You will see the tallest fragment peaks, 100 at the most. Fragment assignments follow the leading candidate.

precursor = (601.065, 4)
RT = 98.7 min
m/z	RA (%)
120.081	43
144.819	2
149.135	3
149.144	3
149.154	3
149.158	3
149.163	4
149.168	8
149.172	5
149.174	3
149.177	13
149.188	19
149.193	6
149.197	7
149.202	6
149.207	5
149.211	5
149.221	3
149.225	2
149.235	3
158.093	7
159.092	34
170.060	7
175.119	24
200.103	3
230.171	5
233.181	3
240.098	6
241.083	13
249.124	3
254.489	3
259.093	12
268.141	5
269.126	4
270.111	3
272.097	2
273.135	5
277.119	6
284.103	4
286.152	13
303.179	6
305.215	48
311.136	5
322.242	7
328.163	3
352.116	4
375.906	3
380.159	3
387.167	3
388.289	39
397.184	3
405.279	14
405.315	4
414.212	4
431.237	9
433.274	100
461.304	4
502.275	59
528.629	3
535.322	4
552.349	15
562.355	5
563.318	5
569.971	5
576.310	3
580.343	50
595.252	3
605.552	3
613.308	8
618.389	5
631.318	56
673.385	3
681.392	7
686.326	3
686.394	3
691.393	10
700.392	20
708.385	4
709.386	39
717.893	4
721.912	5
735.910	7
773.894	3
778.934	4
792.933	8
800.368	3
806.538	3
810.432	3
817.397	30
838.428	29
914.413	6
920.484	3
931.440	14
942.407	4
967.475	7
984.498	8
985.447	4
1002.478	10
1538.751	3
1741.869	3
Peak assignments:
  120.081 imm. F
  158.093 y1-NH3
  159.092 imm. W
  175.119 y1
  200.103 AQ internal
  241.083 EE-H2O internal
  249.124 FE-CO internal
  259.093 EE internal
  277.119 FE internal
  286.152 y2-NH3
  303.179 y2
  305.215 intact tag
  328.163 AQQ internal
  387.167 WEA internal
  405.279 a1
  414.212 y3-NH3
  431.237 y3
  433.274 b1
  502.275 y4
  552.349 a2
  562.355 EK[TMTpro] internal
  563.318 b2-NH3
  580.343 b2
  613.308 y5-H2O
  618.389 K[TMTpro]AN internal
  631.318 y5
  681.392 a3
  691.393 b6-H2O^2
  700.392 b6^2
  709.386 b3
  717.893 y9^2
  735.910 b7^2
  792.933 b8^2
  800.368 y6-NH3
  810.432 a4
  817.397 y6
  838.428 b4
  914.413 y7-NH3
  931.440 y7
  967.475 b5
  985.447 y8-NH3
  1002.478 y8
Proposed sequence: [TMTpro]-QFEEEK[TMTpro]ANWEAQQR (high, 99%)
Theoretical neutral mass: 2400.2319 Da | Intensity explained: 72% | Protein: Septin-7 (Septin7, O55131) | Residues: 402-415 | Species: Mus musculus | Observed mass: 2400.231 Da | Order not fixed by the main ion series: none

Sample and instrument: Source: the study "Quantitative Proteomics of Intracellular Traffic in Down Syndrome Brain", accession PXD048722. In terms of species, the sample is from Mus musculus. Experimental condition: strain: Ts65Dn x B6C3F1 offspring; material: cerebral cortex synaptic fraction; extract: Triton-insoluble synaptic fraction. Digestion: trypsin. Spectra were acquired on Orbitrap Fusion.